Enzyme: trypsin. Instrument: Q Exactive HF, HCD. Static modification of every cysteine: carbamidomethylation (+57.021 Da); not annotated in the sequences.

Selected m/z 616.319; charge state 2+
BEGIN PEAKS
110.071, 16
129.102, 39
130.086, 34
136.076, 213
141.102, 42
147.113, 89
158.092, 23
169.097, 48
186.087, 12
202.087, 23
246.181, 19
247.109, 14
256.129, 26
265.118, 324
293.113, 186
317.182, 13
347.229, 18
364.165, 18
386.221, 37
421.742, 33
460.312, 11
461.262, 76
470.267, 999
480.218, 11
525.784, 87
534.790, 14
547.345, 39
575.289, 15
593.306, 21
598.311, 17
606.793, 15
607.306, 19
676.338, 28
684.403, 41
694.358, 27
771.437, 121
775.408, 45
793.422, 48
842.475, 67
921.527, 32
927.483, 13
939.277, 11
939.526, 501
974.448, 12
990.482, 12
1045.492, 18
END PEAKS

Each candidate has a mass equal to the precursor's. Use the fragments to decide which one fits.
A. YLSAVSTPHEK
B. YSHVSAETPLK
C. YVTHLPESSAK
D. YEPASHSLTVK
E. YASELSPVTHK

Option D.

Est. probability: 99%
Annotated peaks:
| m/z | ion |
|---|---|
| 470.267 | y9^2 |
| 939.526 | y9 |
| 265.118 | a2 |
| 136.076 | imm(Y) |
| 293.113 | b2 |
| 771.437 | y7 |
| 147.113 | y1 |
| 525.784 | y10-H2O^2 |
| 461.262 | y9-H2O^2 |
| 842.475 | y8 |
| 169.097 | internal PA |
| 141.102 | internal PA-CO |
| 684.403 | y6 |
| 129.102 | y1-H2O |
| 547.345 | y5 |
| 386.221 | y7^2 |
| 130.086 | y1-NH3 |
| 421.742 | y8^2 |
| 256.129 | internal PAS |
| 593.306 | internal PASHSL |
| 246.181 | y2 |
| 347.229 | y3 |
| 110.071 | imm(H) |
| 534.790 | y10^2 |
| 480.218 | internal PASHS |
| 460.312 | y4 |